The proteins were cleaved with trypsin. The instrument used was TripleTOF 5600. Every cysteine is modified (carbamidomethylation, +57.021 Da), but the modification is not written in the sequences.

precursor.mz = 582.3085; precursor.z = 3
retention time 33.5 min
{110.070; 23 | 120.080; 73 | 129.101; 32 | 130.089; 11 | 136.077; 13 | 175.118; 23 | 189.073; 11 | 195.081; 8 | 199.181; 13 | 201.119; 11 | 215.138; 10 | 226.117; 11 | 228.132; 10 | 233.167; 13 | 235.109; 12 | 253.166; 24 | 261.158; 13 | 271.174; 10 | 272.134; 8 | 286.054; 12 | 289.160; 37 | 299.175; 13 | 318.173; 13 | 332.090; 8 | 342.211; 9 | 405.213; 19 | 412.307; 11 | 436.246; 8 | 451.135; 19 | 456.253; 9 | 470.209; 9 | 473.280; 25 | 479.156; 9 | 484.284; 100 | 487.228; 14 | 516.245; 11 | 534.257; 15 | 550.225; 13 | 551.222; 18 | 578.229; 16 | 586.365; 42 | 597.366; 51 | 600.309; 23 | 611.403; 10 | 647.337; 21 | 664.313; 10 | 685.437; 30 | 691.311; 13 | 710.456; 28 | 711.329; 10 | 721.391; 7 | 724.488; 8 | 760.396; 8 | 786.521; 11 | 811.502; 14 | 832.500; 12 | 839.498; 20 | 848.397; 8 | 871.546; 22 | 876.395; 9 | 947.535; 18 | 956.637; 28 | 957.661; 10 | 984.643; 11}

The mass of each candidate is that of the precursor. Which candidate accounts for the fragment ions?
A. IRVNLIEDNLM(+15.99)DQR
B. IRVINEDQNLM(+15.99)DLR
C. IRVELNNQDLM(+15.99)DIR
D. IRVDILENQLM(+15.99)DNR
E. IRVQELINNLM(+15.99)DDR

D, sequence IRVDILENQLM(+15.99)DNR.

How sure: high, 99%
Peak identities: 175.118 (y1), 289.160 (y2), 551.222 (y4), 664.313 (y5), 484.284 (b4), 597.366 (b5), 710.456 (b6), 839.498 (b7), 272.134 (y2-17), 600.309 (y5-64), 253.166 (b2-17), 811.502 (a7)